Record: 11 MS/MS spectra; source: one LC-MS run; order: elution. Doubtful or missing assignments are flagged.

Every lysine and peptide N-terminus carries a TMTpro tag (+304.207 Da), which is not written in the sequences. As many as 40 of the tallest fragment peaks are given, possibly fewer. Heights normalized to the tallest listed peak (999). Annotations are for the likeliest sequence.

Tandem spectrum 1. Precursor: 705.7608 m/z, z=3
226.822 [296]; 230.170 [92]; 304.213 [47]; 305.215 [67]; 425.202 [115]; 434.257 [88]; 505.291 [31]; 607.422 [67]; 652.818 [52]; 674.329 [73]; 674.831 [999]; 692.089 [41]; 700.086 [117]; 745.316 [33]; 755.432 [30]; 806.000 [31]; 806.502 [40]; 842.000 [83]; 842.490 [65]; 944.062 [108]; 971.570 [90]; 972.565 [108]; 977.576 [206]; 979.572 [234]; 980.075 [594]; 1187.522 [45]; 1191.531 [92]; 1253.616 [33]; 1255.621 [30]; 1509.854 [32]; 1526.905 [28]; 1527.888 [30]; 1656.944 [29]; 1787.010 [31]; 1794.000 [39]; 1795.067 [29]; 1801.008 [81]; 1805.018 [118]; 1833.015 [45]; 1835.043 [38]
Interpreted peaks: 304.213 -> y2++, 305.215 -> tag ion, 434.257 -> b1, 505.291 -> b2, 607.422 -> y2, 700.086 -> p-NH3+++, 806.000 -> y10++, 806.502 -> y10++ M+1
Peptide candidates:
1. EAAGSALKGDRK (90%)
Mass error: -1.1 ppm; Share of listed intensity explained: 11%; Bonds covered: 3 of 11; Precursor neutral mass: 2114.261 Da

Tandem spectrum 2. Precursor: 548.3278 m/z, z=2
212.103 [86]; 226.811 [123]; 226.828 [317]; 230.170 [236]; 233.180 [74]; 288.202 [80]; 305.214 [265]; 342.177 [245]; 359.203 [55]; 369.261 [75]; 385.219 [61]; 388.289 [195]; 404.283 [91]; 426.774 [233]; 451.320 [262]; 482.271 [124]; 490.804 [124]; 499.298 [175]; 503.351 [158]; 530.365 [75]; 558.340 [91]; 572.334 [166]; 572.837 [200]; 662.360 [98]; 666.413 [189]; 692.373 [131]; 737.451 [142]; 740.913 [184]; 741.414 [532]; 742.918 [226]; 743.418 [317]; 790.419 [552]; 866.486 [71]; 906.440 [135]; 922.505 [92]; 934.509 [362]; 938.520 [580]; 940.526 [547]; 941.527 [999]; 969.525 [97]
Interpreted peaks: 305.214 -> tag ion, 342.177 -> y3-NH3, 359.203 -> y3, 404.283 -> b1, 503.351 -> b2, 666.413 -> b3, 692.373 -> y6, 737.451 -> b4
Peptide candidates:
1. VVYAPSR (90%)
Mass error: +0.1 ppm; Share of listed intensity explained: 15%; Bonds covered: 4 of 6; Precursor neutral mass: 1094.641 Da

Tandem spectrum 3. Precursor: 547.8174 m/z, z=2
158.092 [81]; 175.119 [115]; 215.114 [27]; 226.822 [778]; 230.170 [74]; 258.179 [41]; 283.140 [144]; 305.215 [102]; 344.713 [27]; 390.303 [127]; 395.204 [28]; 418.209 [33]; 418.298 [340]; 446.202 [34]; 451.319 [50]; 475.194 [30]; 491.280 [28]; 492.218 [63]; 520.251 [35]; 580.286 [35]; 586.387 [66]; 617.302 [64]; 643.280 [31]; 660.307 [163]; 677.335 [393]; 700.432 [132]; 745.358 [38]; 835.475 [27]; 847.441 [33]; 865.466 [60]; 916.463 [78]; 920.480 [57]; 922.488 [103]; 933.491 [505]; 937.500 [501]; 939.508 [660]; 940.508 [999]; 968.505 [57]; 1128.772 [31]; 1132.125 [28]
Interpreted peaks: 158.092 -> y1-NH3, 175.119 -> y1, 215.114 -> y2-NH3, 283.140 -> PAN internal, 305.215 -> tag ion, 390.303 -> a1, 395.204 -> y3, 418.298 -> b1, 446.202 -> PANY internal, 492.218 -> y4-NH3, 580.286 -> y5, 586.387 -> b3, 660.307 -> y6-NH3, 677.335 -> y6, 700.432 -> b4
Peptide candidates:
1. LPANYGR (98%)
Mass error: -0.2 ppm; Share of listed intensity explained: 30%; Bonds covered: 5 of 6; Precursor neutral mass: 1093.620 Da

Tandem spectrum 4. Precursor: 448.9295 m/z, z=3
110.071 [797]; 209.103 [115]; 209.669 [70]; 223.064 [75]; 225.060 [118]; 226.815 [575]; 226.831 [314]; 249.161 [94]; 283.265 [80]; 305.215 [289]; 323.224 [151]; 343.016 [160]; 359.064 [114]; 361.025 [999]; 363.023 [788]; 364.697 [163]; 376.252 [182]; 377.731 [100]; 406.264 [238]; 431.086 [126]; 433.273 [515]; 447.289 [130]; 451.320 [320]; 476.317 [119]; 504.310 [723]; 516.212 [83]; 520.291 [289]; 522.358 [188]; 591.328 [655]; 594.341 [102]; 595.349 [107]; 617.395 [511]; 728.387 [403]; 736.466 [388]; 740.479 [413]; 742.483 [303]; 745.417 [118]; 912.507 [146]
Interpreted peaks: 110.071 -> immonium H, 305.215 -> tag ion, 364.697 -> y6++, 377.731 -> b4++, 433.273 -> b1, 476.317 -> a2, 504.310 -> b2, 520.291 -> y4, 591.328 -> y5, 617.395 -> b3, 728.387 -> y6, 912.507 -> y8
Peptide candidates:
1. QALHATMLR (99%)
Mass error: -0.1 ppm; Share of listed intensity explained: 43%; Bonds covered: 5 of 8; Precursor neutral mass: 1343.767 Da

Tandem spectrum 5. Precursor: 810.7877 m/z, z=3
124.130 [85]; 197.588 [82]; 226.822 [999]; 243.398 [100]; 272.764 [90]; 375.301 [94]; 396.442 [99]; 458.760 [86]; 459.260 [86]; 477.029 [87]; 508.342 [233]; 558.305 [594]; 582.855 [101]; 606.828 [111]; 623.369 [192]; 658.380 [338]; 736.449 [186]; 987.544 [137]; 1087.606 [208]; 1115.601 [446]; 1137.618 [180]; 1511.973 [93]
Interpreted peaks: 458.760 -> b5++, 459.260 -> b5++ M+1, 508.342 -> y2, 558.305 -> b7++, 606.828 -> b8++, 623.369 -> y3, 658.380 -> y10++, 736.449 -> y4, 987.544 -> b6, 1087.606 -> a7, 1115.601 -> b7
Peptide candidates:
1. RFNHGAQPPVQSALDGK (90%)
Mass error: -0.5 ppm; Share of listed intensity explained: 57%; Bonds covered: 7 of 16; Precursor neutral mass: 2429.341 Da

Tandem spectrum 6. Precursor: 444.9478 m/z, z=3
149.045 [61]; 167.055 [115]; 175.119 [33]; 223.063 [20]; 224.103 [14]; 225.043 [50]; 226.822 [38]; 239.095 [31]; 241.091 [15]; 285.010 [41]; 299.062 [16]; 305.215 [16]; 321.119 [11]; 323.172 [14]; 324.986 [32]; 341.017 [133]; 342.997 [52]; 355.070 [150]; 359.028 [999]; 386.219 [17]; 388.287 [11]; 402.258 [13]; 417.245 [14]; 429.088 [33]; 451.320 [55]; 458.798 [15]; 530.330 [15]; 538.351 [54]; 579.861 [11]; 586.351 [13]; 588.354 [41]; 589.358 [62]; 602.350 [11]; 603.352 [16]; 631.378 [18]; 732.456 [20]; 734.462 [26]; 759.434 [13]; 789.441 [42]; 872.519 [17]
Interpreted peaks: 175.119 -> y1, 305.215 -> tag ion, 402.258 -> b4++, 417.245 -> y3, 458.798 -> b5++, 530.330 -> y4, 579.861 -> b7++, 631.378 -> y5, 759.434 -> y6, 872.519 -> y7
Peptide candidates:
1. RLQTIIER (90%)
Mass error: +0.4 ppm; Share of listed intensity explained: 7%; Bonds covered: 6 of 7; Precursor neutral mass: 1331.822 Da

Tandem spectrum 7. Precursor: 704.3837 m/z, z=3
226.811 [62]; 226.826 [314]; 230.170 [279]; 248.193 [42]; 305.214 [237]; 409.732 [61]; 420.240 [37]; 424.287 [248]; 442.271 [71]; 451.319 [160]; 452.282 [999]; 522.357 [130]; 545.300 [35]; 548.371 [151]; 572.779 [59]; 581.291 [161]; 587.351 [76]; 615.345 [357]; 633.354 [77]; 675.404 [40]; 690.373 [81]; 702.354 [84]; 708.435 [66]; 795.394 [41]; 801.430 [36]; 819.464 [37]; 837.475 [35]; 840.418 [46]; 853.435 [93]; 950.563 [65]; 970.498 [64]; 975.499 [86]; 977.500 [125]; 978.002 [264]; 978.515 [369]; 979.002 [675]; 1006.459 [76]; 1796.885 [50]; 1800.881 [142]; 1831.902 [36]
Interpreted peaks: 305.214 -> tag ion, 409.732 -> b4++, 442.271 -> b1, 451.319 -> y1, 522.357 -> y2, 572.779 -> b7-NH3++, 581.291 -> b7++, 702.354 -> b9++, 708.435 -> y3, 795.394 -> b10++, 801.430 -> b4-NH3, 819.464 -> y4-H2O, 837.475 -> y4, 950.563 -> y5
Peptide candidates:
1. HYGRPMDIEWAK (99%)
Mass error: +0.6 ppm; Share of listed intensity explained: 20%; Bonds covered: 7 of 11; Precursor neutral mass: 2110.129 Da

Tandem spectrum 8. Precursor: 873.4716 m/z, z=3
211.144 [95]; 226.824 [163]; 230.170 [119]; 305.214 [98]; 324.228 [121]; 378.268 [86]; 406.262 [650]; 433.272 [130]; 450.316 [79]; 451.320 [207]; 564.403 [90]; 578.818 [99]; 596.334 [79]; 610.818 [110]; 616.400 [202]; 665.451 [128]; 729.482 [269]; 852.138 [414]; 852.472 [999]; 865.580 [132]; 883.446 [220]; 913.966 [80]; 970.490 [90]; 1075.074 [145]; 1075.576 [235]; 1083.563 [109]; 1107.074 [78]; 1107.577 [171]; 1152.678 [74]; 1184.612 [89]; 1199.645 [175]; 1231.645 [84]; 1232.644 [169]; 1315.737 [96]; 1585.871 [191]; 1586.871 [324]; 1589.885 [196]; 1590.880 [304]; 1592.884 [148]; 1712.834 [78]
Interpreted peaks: 305.214 -> tag ion, 378.268 -> a1, 406.262 -> b1, 578.818 -> y7-CH4SO++, 610.818 -> y7++, 616.400 -> b3, 729.482 -> b4, 852.138 -> p-CH4SO+++, 852.472 -> p-CH4SO+++ M+1, 1075.074 -> y17-CH4SO++, 1075.576 -> y17-CH4SO++ M+1, 1107.074 -> y17++, 1107.577 -> y17++ M+1, 1712.834 -> y13-CH4SO
Peptide candidates:
1. TPLIISGPAEDSSEM(+15.99)YKR (60%)
Precursor neutral mass: 2617.393 Da

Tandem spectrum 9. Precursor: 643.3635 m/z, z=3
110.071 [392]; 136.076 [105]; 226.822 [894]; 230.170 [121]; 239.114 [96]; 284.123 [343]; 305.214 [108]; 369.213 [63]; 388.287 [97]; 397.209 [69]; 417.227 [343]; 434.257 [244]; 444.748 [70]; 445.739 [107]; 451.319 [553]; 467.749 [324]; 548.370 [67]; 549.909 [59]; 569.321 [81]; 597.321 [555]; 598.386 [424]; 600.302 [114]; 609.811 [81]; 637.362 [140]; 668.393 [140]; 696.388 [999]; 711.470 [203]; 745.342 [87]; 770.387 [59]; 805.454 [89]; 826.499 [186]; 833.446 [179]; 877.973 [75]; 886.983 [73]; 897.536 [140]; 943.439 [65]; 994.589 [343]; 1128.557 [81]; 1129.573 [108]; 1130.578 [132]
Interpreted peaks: 110.071 -> immonium H, 136.076 -> immonium Y, 239.114 -> HT internal, 284.123 -> PAD internal, 305.214 -> tag ion, 397.209 -> PADL internal, 417.227 -> b4++, 434.257 -> b1, 451.319 -> y1, 467.749 -> b5++, 569.321 -> a2, 597.321 -> b2, 598.386 -> y2, 600.302 -> b8-H2O++, 637.362 -> p-H2O+++, 668.393 -> a3, 696.388 -> b3, 711.470 -> y3, 805.454 -> a4, 826.499 -> y4, 833.446 -> b4, 897.536 -> y5, 994.589 -> y6
Peptide candidates:
1. EYVHTPADLFK (99%)
Mass error: -0.7 ppm; Share of listed intensity explained: 73%; Bonds covered: 10 of 10; Precursor neutral mass: 1927.069 Da

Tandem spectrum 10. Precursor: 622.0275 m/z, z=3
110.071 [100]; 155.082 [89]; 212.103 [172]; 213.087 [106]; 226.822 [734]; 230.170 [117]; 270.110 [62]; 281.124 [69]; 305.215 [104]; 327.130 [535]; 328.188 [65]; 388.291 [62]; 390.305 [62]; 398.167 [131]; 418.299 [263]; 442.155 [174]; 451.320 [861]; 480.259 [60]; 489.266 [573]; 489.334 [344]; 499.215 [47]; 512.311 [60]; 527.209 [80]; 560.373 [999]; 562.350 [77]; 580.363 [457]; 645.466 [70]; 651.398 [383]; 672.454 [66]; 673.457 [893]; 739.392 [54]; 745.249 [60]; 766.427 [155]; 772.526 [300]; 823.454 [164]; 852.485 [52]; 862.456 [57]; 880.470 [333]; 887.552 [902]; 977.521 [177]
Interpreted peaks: 155.082 -> PG internal, 212.103 -> PGG internal, 213.087 -> DP internal, 270.110 -> DPG internal, 305.215 -> tag ion, 327.130 -> DPGG internal, 328.188 -> LVD internal, 390.305 -> a1, 398.167 -> PGGDA internal, 418.299 -> b1, 451.320 -> y1, 480.259 -> y7-H2O++, 489.266 -> y7++, 489.334 -> b2, 527.209 -> PGGDAE internal, 560.373 -> b3, 562.350 -> y2-H2O, 580.363 -> y2, 645.466 -> a4, 651.398 -> y3, 673.457 -> b4, 766.427 -> y4, 772.526 -> b5, 823.454 -> y5, 862.456 -> y6-H2O, 880.470 -> y6, 887.552 -> b6, 977.521 -> y7
Peptide candidates:
1. LAALVDPGGDAEK (99%)
Mass error: +0.4 ppm; Share of listed intensity explained: 84%; Bonds covered: 12 of 12; Precursor neutral mass: 1863.061 Da

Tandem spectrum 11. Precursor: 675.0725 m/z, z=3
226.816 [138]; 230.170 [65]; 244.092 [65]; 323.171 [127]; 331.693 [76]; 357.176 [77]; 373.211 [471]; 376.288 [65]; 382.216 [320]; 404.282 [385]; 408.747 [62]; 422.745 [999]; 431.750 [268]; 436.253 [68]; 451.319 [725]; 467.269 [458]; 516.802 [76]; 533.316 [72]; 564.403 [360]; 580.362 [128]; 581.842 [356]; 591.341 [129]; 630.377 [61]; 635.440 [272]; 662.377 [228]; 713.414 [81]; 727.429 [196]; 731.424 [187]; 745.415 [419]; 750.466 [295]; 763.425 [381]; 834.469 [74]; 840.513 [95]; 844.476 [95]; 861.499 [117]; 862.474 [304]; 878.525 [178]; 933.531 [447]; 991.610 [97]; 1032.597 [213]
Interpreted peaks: 244.092 -> QD internal, 357.176 -> IQD internal, 451.319 -> y1, 564.403 -> y2, 591.341 -> b3, 635.440 -> y3, 662.377 -> b4, 745.415 -> b5-H2O, 750.466 -> y4, 763.425 -> b5, 844.476 -> b6-H2O, 861.499 -> y5-NH3, 878.525 -> y5, 933.531 -> b7, 991.610 -> y6, 1032.597 -> b8
Peptide candidates:
1. TNAATVAVIQDALK (99%)
Mass error: -0.7 ppm; Share of listed intensity explained: 44%; Bonds covered: 10 of 13; Precursor neutral mass: 2022.196 Da
Likely interfering peptide: VPETMPPQLFEK, charge 3, m/z 675.38; its peaks: 580.362 -> y2, 630.377 -> b3, 727.429 -> y3, 731.424 -> b4, 840.513 -> y4

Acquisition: Proteins were proteolysed with trypsin. Spectra from Orbitrap Fusion Lumos.